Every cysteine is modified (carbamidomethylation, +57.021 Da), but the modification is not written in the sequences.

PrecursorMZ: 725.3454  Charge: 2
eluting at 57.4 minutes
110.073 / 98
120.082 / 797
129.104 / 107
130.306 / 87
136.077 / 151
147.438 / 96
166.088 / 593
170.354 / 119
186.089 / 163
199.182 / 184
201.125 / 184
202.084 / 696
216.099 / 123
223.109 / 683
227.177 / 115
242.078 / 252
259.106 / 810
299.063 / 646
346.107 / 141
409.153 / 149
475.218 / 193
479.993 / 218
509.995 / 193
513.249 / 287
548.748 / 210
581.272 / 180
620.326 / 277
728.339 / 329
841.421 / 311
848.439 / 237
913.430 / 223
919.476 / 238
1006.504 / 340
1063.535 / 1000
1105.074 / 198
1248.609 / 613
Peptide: SNGQGSALDHFLGF
ID confidence: very high
PTMs: none
Elemental formula: C64H92N18O21
Calculated mass: 1448.6684 Da
Error: +5.4 ppm
Backbone bonds with an ion: 9 of 13
Source protein: GTPase Era, mitochondrial (ERAL1, O75616)
Protein positions: 63-76
Organism: Homo sapiens
Precursor neutral mass: 1448.676 Da
Stretches of unproven order: S1-N2, L8-D9, H10-L12
Identified fragments:
110.073,immonium H
120.082,immonium F
166.088,y1
186.089,int GQ
202.084,b2
216.099,int GSA
223.109,y2
242.078,b3-NH3
259.106,b3
475.218,b10-H2O++
513.249,int LDHF
548.748,b11-H2O++
620.326,y5
848.439,y7
919.476,y8
1006.504,y9
1063.535,y10
1248.609,y12

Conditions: Taxonomy: Homo sapiens. The method of fragmentation was HCD.